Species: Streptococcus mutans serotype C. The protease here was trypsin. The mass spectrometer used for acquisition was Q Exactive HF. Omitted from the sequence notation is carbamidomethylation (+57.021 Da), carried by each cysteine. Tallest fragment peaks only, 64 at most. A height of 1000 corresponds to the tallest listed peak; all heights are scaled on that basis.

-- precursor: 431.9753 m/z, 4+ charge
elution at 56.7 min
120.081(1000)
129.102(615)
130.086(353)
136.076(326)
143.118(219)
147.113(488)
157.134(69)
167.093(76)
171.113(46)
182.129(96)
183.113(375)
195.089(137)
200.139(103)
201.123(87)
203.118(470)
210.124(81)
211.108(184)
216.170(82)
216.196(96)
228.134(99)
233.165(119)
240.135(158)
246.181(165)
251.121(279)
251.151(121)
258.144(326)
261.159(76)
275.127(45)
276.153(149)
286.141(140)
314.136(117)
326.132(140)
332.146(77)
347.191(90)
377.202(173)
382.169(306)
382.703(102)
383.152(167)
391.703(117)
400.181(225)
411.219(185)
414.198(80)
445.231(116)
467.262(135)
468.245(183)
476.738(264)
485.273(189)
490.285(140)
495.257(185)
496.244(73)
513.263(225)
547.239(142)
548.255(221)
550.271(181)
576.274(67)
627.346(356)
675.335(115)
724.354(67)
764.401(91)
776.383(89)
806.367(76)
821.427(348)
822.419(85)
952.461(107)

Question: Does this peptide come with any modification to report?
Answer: The answer is no.

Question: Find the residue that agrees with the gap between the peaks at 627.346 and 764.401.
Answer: For a gap of 137.055, the match is histidine (H), with residue mass 137.059.

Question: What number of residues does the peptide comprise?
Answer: Number of residues: 15.

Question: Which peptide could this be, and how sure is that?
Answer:
1. QVDGIIFMGHHLTEK, high, 99%

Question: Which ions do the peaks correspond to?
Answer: 147.113 y1 | 276.153 y2 | 377.202 y3 | 490.285 y4 | 627.346 y5 | 764.401 y6 | 382.703 y6(2+) | 821.427 y7 | 411.219 y7(2+) | 952.461 y8 | 476.738 y8(2+) | 550.271 y9(2+) | 228.134 b2 | 400.181 b4 | 513.263 b5 | 129.102 y1-H2O | 130.086 y1-NH3 | 258.144 y2-H2O | 210.124 b2-H2O | 211.108 b2-NH3 | 326.132 b3-NH3 | 382.169 b4-H2O | 383.152 b4-NH3 | 495.257 b5-H2O | 496.244 b5-NH3 | 200.139 a2 | 485.273 a5 | 143.118 int GI-CO | 167.093 int GH-CO | 171.113 int GI | 195.089 int GH | 233.165 int IF-CO | 251.151 int HL | 261.159 int IF | 275.127 int HH | 286.141 int DGI | 332.146 int GHH | 445.231 int GHHL | 120.081 F immonium

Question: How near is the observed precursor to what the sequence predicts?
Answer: Theory gives m/z 431.9752; the error is then +0.3 ppm.

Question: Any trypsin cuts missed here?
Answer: No.

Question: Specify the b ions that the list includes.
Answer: b2, b4 and b5.